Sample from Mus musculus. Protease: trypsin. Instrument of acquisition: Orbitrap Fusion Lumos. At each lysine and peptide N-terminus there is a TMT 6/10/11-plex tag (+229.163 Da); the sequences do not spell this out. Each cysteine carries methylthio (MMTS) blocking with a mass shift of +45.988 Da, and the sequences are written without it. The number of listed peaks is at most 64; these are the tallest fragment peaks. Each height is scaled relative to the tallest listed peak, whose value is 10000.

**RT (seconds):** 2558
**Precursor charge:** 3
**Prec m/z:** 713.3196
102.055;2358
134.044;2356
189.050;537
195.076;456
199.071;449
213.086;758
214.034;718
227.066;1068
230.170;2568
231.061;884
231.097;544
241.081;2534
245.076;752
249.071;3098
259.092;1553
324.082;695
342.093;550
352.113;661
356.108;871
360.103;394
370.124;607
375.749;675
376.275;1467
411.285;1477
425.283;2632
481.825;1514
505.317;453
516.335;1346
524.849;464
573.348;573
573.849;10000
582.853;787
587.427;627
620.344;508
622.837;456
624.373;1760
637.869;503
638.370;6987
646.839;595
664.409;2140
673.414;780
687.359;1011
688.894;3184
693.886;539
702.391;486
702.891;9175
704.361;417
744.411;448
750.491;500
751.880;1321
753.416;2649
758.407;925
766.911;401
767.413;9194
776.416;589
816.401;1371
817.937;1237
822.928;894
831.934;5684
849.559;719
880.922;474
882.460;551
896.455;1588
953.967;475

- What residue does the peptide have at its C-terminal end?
  D = aspartate.

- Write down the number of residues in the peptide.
  It contains 13 residues.

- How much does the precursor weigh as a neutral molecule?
  2136.937 Da, calculated as (m/z − 1.00728) × 3.

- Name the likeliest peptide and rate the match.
  KYVIS[Phospho]DEEEEEDD, 0.99

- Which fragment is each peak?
  102.055 = imm E | 134.044 = y1 | 227.066 = internal-DE-H2O | 230.170 = cleaved tag | 231.061 = y2-H2O | 231.097 = internal-EE-CO | 241.081 = internal-EE-H2O | 245.076 = internal-DE | 249.071 = y2 | 259.092 = internal-EE | 360.103 = y3-H2O | 375.749 = b2++ | 425.283 = b3++ | 481.825 = b4++ | 516.335 = b5-H3PO4++ | 573.849 = b6-H3PO4++ | 587.427 = b1 | 622.837 = b6++ | 638.370 = b7-H3PO4++ | 687.359 = b7++ | 702.891 = b8-H3PO4++ | 750.491 = b2 | 751.880 = b8++ | 767.413 = b9-H3PO4++ | 816.401 = b9++ | 831.934 = b10-H3PO4++ | 849.559 = b3 | 880.922 = b10++ | 896.455 = b11-H3PO4++ | 953.967 = b12-H3PO4++

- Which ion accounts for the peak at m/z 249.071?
  Ion: y2. m/z: 249.071. Corresponds to the last 2 residues (DD), charge 1+.

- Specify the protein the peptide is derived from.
  RNA polymerase-associated protein LEO1 (Leo1, Q5XJE5), residues 655 to 667.

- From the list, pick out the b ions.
  b1, b2, b3, b4, b6, b7, b8, b9 and b10.

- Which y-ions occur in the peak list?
  y1 and y2.